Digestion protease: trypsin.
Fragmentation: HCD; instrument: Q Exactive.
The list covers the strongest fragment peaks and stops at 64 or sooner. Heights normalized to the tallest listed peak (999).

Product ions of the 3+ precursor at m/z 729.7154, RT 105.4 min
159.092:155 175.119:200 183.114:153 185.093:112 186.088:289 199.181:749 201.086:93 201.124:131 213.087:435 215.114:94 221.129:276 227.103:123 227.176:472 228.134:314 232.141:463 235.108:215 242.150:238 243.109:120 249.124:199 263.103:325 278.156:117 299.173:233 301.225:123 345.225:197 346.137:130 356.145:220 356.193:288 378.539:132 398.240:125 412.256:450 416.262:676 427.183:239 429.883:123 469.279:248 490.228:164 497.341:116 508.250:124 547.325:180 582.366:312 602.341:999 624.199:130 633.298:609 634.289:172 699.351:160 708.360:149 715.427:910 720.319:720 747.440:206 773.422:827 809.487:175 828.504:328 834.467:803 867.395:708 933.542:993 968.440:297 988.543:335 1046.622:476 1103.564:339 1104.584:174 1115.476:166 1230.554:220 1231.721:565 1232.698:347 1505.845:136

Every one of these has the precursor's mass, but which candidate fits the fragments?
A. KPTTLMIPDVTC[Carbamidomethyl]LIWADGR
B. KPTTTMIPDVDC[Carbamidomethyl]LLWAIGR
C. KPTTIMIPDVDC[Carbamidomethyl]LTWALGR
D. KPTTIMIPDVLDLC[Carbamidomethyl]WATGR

KPTTTMIPDVDC[Carbamidomethyl]LLWAIGR, labeled B. Count of matched b and y ions: 2 for A, 10 for B, 5 for C and 2 for D.

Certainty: very strong, 99%
Peaks accounted for: y5 (602.341); y6 (715.427); b7 (773.422); y4 (416.262); y2 (232.141); y9 (1103.564); y8 (988.543); y7 (828.504); internal PDVD (427.183); internal AIG (242.150); y1 (175.119); y3 (345.225); y12-NH3 2+ (699.351); Imm-W (159.092); y2-NH3 (215.114)
Likely also present: LIGQIVSSITASLR, 2+, precursor 729.44. Ions: b2 (227.176); b4 (412.256); y7 (747.440); y8 (834.467); y9 (933.542); y10 (1046.622)